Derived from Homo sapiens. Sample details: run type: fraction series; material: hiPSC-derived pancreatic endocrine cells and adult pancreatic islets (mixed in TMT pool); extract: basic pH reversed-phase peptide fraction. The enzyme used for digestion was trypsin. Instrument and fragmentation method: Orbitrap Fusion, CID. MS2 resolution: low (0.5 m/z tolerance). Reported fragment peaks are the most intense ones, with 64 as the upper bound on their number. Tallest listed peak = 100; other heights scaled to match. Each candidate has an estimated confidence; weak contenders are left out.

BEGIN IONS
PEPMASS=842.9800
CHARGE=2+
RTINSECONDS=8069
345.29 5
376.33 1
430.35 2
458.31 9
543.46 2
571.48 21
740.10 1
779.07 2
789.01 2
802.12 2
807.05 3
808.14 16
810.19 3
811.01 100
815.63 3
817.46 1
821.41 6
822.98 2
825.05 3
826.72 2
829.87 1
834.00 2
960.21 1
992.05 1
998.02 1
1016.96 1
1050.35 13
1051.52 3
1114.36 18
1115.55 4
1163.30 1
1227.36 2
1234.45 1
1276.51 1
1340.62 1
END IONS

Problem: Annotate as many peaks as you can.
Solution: b3 = 571.48, y10 = 1114.36, b2 = 458.31, b1 = 345.29, y10 13C = 1115.55, precursor-H2O++ = 834.00, a3 = 543.46, a2 = 430.35

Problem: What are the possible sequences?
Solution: [TMT6plex]-DLLPGPVTLVM[Oxidation]ER (prob. 99%)

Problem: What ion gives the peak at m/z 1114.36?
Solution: m/z 1114.36: y10, the last 10 residues (PGPVTLVMER), charge 1+.

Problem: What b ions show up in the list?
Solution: b1, b2 and b3.

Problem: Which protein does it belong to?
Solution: Threonylcarbamoyl-AMP synthase (YRDC, Q86U90), residues 143 to 155.

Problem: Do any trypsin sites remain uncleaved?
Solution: Missed sites: 0.